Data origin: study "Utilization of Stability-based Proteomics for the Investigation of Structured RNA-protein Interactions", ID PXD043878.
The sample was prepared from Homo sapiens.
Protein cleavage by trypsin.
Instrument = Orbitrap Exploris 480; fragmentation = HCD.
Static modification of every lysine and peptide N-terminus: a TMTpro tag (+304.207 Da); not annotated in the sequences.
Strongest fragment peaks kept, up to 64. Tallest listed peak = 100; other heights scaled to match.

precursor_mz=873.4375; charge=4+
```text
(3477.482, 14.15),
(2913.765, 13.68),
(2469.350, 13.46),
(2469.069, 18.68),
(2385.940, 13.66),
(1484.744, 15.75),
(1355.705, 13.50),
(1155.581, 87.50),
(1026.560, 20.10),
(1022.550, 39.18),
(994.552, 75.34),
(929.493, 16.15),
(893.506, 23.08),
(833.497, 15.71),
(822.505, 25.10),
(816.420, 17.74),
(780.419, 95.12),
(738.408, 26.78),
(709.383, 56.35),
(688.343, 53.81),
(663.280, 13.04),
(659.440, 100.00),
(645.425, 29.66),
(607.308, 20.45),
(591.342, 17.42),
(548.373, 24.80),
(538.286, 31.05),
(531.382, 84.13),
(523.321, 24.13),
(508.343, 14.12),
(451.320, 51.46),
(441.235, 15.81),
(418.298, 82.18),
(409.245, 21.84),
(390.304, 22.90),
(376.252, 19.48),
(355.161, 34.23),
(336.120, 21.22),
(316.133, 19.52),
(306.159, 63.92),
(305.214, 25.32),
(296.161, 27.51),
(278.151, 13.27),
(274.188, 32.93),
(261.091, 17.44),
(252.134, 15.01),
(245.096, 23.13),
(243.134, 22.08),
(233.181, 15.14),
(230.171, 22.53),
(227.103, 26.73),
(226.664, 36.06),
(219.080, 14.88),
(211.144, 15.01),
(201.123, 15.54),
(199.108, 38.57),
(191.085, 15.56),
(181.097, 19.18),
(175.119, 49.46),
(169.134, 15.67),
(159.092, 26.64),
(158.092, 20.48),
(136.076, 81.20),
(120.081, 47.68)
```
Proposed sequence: LLQYGDMEEGASPPTLESLPEQLPVADMR
Assignment confidence: fairly confident, 90%
Close rivals: none
Mods: only the fixed ones
Precursor mass error: -3.5 ppm
Share of listed intensity explained: 49%
Backbone bonds with an ion: 12 of 28
Precursor neutral mass: 3489.721 Da
Residues whose order the peaks leave open: G5-D6, M7-L16, S18-L19, P20-E21, Q22-L23, P24-D27
Fragment matches:
136.08 Y immonium
158.09 y1-NH3
175.12 y1
278.15 PPT-H2O internal
296.16 PPT internal
305.21 intact tag
306.16 y2
336.12 YGD internal
355.16 PEQ internal
390.30 a1
409.25 PPTL internal
418.30 b1
441.24 PTLE internal
531.38 b2
538.29 PPTLE internal
659.44 b3
688.34 y6
822.51 b4
929.49 y8
994.55 b6
1155.58 y10
1355.71 y12
1484.74 y13